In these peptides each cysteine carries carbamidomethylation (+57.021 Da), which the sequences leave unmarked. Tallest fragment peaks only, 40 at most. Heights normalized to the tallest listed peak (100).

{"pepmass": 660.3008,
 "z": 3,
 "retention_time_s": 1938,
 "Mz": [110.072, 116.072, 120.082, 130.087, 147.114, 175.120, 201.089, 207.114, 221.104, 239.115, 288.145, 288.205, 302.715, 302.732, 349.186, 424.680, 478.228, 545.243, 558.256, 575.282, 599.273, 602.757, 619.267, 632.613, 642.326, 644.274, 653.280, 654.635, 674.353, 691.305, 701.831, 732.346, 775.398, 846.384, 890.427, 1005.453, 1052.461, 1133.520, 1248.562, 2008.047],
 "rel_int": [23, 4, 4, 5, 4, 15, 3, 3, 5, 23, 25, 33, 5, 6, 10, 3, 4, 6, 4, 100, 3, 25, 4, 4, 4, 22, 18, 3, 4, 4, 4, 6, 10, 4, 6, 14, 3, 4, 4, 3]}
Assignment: THENHLNQDDTVPESSR, probability 0.99
Formula: C79H123N27O33; Theoretical neutral mass: 1977.8777 Da; Bond coverage: 12 of 16; Protein match: Periplakin (PPL, O60437); Protein positions: 630-646; Species: Homo sapiens; Neutral mass: 1977.881 Da; Residues whose order the peaks leave open: T1-H2, E3-H5
Ion assignments:
m/z 110.072: immonium H
m/z 175.120: y1
m/z 221.104: b2-18
m/z 239.115: b2
m/z 288.145: y5^2
m/z 349.186: y3
m/z 478.228: y4
m/z 545.243: b9^2
m/z 558.256: y5-17
m/z 575.282: y5
m/z 602.757: b10^2
m/z 619.267: b5
m/z 644.274: b11-18^2
m/z 653.280: b11^2
m/z 674.353: y6
m/z 732.346: b6
m/z 775.398: y7
m/z 846.384: b7
m/z 890.427: y8
m/z 1005.453: y9
m/z 1133.520: y10

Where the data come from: The sample was obtained from Homo sapiens. Experimental condition: material: saliva; clinical group: healthy; fraction: 3. Fragmentation type: HCD.